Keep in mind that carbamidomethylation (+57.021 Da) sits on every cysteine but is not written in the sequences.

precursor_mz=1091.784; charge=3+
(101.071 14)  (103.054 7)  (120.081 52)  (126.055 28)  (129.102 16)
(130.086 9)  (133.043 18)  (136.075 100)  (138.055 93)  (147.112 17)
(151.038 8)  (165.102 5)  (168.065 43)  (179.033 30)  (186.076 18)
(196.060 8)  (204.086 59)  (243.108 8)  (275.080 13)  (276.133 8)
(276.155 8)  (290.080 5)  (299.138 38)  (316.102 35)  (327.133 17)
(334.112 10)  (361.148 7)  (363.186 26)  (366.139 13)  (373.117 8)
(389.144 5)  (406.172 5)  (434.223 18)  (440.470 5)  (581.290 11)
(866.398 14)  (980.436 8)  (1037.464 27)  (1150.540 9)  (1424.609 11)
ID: YYYNGASMACETFQYGGCLGNGNNFASEK (confidence 90%)
Calculated monoisotopic mass: 3272.3274 Da | Cleavages seen: 11 of 28 | Protein: Protein AMBP (Ambp, Q64240) | Protein positions: 246-274 | Measured neutral mass: 3272.330 Da | Order not fixed by the main ion series: Y3-Y15, G16-C18, G22-N24
Peak labels: imm(Y) at 136.075, imm(F) at 120.081, a2 at 299.138, y10 at 1037.464, y3 at 363.186, imm(C(cam)) at 133.043, y4 at 434.223, y1 at 147.112, b2 at 327.133, y1-H2O at 129.102, y8 at 866.398, imm(Q) at 101.071, internal GGC at 275.080, y14 at 1424.609, y5 at 581.290, y11 at 1150.540, y1-NH3 at 130.086, internal FQ at 276.133, y2 at 276.155, internal NGA at 243.108, y9 at 980.436, internal CE at 290.080, internal YNGA at 406.172

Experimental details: The sample analysed here came from Rattus norvegicus. Scent marks, urine or clitoral gland extracts diluted in 25 mM ammonium bicarbonate, in-solution trypsin digestion; nanoLC C18 (50 cm) 3-40% acetonitrile gradient, Q Exactive or Q Exactive HF, DDA top-10 HCD, label-free quantification. Sample conditions: method: nanoLC-MS/MS, data-dependent acquisition, label-free. Digestion enzyme: trypsin.